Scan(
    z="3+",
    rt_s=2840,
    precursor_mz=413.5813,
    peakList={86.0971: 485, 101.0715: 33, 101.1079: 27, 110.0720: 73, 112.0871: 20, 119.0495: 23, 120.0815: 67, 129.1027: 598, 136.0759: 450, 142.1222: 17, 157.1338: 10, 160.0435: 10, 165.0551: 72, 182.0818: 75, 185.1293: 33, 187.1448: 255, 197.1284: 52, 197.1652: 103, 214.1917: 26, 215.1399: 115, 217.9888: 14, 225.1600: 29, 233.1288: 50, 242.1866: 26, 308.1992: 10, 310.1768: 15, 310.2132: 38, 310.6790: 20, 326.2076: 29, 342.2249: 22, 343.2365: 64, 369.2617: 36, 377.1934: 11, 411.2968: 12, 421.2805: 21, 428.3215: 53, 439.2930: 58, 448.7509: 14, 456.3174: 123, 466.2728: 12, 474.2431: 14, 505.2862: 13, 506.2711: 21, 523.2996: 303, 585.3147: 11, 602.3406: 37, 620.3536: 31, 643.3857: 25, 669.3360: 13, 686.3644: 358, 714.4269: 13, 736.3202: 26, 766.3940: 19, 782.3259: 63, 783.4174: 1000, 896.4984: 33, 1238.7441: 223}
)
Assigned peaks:
86.0971 → imm. L/I
101.1079 → a1
112.0871 → imm. R-NH3
136.0759 → imm. Y
182.0818 → y1
187.1448 → IT-CO internal
197.1284 → IT-H2O internal
214.1917 → a2
215.1399 → IT internal
225.1600 → b2-NH3
242.1866 → b2
310.1768 → y2
326.2076 → b3-NH3
342.2249 → GRK internal
343.2365 → b3
377.1934 → YGR internal
428.3215 → a4
439.2930 → b4-NH3
448.7509 → y7^2
456.3174 → b4
466.2728 → y3
474.2431 → PYGR internal
505.2862 → y4-H2O
506.2711 → y4-NH3
523.2996 → y4
602.3406 → PYGRK internal
669.3360 → y5-NH3
686.3644 → y5
766.3940 → y6-NH3
783.4174 → y6
896.4984 → y7
Call: KITIPYGRKY (firm, 99%)
Modifications: none; Monoisotopic mass: 1237.7183 Da; Matched intensity: 70%; Cleavages seen: 8 of 9; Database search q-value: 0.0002; Protein: Nuclear RNA export factor 1 (NXF1, Q9UBU9); Taxon: Homo sapiens; Neutral mass: 1237.722 Da

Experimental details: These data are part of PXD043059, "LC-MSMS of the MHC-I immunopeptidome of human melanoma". The specimen is from Homo sapiens. These peptides were analyzed without prior protease digestion. Note that the instrument was orbitrap.